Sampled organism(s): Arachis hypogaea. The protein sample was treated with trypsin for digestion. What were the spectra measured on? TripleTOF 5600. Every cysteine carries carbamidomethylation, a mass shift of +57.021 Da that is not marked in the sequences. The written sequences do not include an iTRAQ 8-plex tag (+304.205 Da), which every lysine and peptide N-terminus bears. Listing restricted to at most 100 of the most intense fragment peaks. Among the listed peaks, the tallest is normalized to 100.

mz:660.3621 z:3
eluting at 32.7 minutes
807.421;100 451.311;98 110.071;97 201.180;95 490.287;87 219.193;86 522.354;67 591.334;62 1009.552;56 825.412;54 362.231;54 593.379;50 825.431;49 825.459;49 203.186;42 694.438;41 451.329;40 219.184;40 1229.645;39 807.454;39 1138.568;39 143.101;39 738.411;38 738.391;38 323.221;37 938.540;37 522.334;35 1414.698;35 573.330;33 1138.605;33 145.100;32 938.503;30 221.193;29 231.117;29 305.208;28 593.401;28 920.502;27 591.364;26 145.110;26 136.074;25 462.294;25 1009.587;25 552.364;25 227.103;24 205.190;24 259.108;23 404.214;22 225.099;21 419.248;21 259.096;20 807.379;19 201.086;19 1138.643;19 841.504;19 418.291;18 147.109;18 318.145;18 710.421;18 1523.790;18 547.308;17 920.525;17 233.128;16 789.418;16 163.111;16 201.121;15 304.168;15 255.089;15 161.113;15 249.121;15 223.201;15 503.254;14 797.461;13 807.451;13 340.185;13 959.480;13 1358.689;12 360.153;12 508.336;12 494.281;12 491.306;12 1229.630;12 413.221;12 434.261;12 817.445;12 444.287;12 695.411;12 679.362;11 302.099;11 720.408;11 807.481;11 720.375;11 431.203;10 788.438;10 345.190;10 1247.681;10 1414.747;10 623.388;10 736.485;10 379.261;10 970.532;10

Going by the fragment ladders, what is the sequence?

The 3+ precursor at m/z 660.3621 corresponds to a neutral mass of 1978.064 Da.

y ions, from the C-terminus, starting at water plus a proton (19.018):
y1 451.311: +432.293 = K(+304.21)
y2 522.354: +71.043 = A
y3 593.401: +71.047 = A
y4 694.438: +101.037 = T
y5 841.504: +147.066 = F
y6 970.532: +129.028 = E
Remainder from the last y ion to MH+: 1008.54 = a gap of unknown composition

b ions: N-terminus first, starting mass one proton (1.007):
b1 362.231: +361.224 = G with the terminal +304.21
b2 490.287: +128.056 = Q
b3 591.334: +101.047 = T
b4 738.411: +147.077 = F
b5 825.431: +87.020 = S
b7 1009.552: +184.121 = maybe A + L/I; order not shown
b8 1138.605: +129.053 = E

From these steps alone: GQTFS{184.121}EFTAAK.

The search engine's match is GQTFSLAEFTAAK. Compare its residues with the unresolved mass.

184.121 = LA (calculated 184.121)
The peptide's calculated mass is 1978.099 Da.

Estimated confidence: high
Ions assigned:
305.208,whole tag
362.231,b(1)
451.311,y(1)
462.294,a(2)
490.287,b(2)
522.354,y(2)
573.330,b(3)-H2O
591.334,b(3)
593.401,y(3)
694.438,y(4)
720.408,b(4)-H2O
738.411,b(4)
807.421,b(5)-H2O
825.431,b(5)
841.504,y(5)
920.525,b(6)-H2O
938.540,b(6)
970.532,y(6)
1009.552,b(7)
1138.605,b(8)